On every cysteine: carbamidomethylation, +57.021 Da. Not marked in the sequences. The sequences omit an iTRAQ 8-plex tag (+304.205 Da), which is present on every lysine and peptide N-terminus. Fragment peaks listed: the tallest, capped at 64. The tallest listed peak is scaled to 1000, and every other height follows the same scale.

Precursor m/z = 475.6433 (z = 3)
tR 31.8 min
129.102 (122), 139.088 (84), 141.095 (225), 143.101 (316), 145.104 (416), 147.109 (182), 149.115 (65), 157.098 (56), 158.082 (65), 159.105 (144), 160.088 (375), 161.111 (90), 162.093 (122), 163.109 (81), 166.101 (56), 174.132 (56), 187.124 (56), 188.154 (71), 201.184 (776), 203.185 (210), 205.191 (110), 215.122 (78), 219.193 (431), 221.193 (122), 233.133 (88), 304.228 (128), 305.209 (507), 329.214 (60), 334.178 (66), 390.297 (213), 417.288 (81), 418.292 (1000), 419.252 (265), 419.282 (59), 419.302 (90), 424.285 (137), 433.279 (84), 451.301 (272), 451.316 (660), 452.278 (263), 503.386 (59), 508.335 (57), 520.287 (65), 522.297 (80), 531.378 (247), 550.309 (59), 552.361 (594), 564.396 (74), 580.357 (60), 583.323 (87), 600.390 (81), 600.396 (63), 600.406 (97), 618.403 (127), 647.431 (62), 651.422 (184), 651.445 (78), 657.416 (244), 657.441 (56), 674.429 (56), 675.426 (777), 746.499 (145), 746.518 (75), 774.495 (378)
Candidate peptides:
#1 ILSGVVTK | 99%
Modifications: only the fixed ones; Molecular formula: C51[13C]14H117N15[15N]2O17; Precursor error: -10.0 ppm; Bonds covered: 7 of 7
What each peak is: 451.316 [y1], 552.361 [y2], 651.422 [y3], 418.292 [b1], 531.378 [b2], 618.403 [b3], 675.426 [b4], 774.495 [b5], 600.406 [b3-H2O], 657.416 [b4-H2O], 390.297 [a1], 503.386 [a2], 647.431 [a4], 746.499 [a5], 305.209 [whole tag]

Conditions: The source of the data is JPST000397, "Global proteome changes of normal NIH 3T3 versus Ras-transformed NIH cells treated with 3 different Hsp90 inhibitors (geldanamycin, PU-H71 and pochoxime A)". Species: Mus musculus. Conditions of this sample: material: cultured fibroblast cells; time: 24 h treatment; medium: DMEM with 10% fetal bovine serum; mixed in run: normal NIH-3T3 and Ras-transformed NIH-3T3 cells treated with vehicle (DMSO), geldanamycin, PU-H71 or pochoxime A. Cleavage enzyme: trypsin. Spectra were acquired on TripleTOF 5600.